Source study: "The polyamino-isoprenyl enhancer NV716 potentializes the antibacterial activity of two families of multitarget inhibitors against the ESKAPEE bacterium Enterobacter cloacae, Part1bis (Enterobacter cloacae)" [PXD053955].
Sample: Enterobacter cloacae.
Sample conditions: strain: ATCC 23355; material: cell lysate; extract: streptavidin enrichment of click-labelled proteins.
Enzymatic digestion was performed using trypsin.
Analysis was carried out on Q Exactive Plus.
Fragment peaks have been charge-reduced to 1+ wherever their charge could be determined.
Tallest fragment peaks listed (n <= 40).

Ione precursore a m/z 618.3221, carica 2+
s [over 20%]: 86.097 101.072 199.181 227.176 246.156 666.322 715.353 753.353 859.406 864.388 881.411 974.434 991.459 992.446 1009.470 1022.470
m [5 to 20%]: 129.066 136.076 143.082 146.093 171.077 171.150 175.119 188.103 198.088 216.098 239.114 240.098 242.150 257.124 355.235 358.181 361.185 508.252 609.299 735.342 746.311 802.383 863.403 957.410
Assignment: LLQQSGTFDAR
ID confidence: almost certain
Mods: none
Molecular formula: C53H86N16O18
Monoisotopic mass: 1234.6306 Da
Bonds covered: 9 of 10
Neutral mass: 1234.630 Da
Order taken from the database: none
What each peak is: 175.119 (y1), 246.156 (y2), 361.185 (y3), 508.252 (y4), 609.299 (y5), 666.322 (y6), 753.353 (y7), 881.411 (y8), 1009.470 (y9), 227.176 (b2), 355.235 (b3), 735.342 (y7-H2O), 863.403 (y8-H2O), 864.388 (y8-NH3), 991.459 (y9-H2O), 992.446 (y9-NH3), 199.181 (a2), 188.103 (internal QS-CO), 198.088 (internal QS-H2O), 216.098 (internal QS), 242.150 (internal LQ), 257.124 (internal QQ), 86.097 (immonium L/I), 101.072 (immonium Q)